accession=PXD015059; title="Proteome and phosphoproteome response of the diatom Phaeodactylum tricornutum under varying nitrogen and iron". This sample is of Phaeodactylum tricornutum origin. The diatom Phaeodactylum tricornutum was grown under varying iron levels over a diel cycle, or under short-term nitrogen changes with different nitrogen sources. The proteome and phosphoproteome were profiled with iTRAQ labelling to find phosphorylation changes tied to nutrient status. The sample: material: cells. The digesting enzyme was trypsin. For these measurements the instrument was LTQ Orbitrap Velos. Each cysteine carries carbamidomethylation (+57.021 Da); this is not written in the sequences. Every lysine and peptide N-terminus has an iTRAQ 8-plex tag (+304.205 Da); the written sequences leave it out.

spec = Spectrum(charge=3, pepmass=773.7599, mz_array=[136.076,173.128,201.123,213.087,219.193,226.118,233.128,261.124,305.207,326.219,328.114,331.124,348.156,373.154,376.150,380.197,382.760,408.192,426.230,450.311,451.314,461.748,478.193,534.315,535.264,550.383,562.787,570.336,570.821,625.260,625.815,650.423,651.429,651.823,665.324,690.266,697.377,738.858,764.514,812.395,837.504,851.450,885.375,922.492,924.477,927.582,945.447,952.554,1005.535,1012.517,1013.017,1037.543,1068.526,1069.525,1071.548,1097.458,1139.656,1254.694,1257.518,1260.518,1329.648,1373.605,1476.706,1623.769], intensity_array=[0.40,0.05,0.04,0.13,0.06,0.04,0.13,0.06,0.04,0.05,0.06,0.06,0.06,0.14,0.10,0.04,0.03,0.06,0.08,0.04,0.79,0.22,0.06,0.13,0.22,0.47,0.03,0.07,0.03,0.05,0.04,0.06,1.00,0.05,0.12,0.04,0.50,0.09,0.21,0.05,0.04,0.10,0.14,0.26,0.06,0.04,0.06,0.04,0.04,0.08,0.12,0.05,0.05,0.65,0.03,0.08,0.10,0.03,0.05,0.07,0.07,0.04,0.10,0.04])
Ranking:
- NSDGFVLSSGVDWTVK, 0.90
Modifications: only the fixed ones; Molecular formula: C90[13C]14H163N25[15N]2O32; Calculated mass: 2318.2368 Da; Precursor error: +9.1 ppm; Backbone bonds with an ion: 6 of 15; Source protein: Uncharacterized protein (PTTT1_LOCUS25692, A0A8J9SA99); Location: 118-133; Observed mass: 2318.258 Da; Order not fixed by the main ion series: N1-V6, S8-D12
Explained peaks: 326.219 = y3^2, 451.314 = y1, 550.383 = y2, 651.429 = y3, 837.504 = y4, 924.477 = b6, 1037.543 = b7